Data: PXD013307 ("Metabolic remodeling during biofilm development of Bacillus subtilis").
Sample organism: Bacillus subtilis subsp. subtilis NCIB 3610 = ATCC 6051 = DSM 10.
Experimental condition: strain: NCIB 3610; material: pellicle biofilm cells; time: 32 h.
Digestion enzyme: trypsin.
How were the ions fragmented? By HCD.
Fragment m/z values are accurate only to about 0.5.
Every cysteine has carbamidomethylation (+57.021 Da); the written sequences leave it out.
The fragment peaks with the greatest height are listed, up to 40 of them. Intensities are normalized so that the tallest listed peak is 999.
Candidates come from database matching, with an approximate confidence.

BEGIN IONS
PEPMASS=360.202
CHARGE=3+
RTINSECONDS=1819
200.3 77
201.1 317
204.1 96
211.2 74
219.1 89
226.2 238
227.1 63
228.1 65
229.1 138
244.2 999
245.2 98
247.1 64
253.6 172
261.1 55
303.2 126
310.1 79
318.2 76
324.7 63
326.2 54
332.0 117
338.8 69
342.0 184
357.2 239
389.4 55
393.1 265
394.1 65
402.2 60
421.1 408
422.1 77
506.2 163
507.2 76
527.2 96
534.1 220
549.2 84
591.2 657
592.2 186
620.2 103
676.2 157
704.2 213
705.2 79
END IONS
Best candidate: EGDHIGILPK
Chance of being right: 90%
Modified residues: none
Molecular formula: C48H79N13O15
Monoisotopic mass: 1077.5819 Da
Cleavages seen: 4 of 9
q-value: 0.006
Source protein: Bifunctional cytochrome P450/NADPH--P450 reductase 2 (cypB, O08336)
Taxon: Bacillus subtilis
Peak annotations: [(244.2, "y_2"), (591.2, "b_6-H2O"), (421.1, "b_4-H2O"), (357.2, "y_3"), (226.2, "y_2-H2O"), (704.2, "b_7-H2O"), (592.2, "b_6-H2O iso1"), (527.2, "y_5"), (705.2, "b_7-H2O iso1"), (422.1, "b_4-H2O iso1"), (389.4, "y_7++")]